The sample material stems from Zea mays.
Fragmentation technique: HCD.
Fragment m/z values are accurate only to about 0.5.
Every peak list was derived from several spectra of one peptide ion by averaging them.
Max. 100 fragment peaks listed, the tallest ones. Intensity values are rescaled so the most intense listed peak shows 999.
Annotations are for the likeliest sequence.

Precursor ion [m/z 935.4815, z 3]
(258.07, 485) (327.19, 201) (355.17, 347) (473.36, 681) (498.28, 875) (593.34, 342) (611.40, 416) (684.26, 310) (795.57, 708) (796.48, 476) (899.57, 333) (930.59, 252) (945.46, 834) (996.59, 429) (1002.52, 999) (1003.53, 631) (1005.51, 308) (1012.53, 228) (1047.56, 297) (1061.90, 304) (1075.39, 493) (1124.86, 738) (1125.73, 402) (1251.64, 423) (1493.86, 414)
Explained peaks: y4 at 498.28, y5 at 611.40, y7 at 795.57, y14 at 1493.86, y20^2+ at 1124.86, b9 at 1075.39, b18^2+ at 1005.51, b19^2+ at 1061.90, y5-H2O at 593.34, b18-H2O^2+ at 996.59, a9 at 1047.56
Sequence: M(+15.99)IGTHFEENHVATGFANHLAIPILR
Confidence: 90%
Modifications: oxidation on M1 | Elemental formula: C126H194N36O35S | Monoisotopic mass: 2803.4228 Da | Intensity explained: 45% | Residues whose order the peaks leave open: M1-H5, F6-N9, H10-V11, A12-H18, P22-R25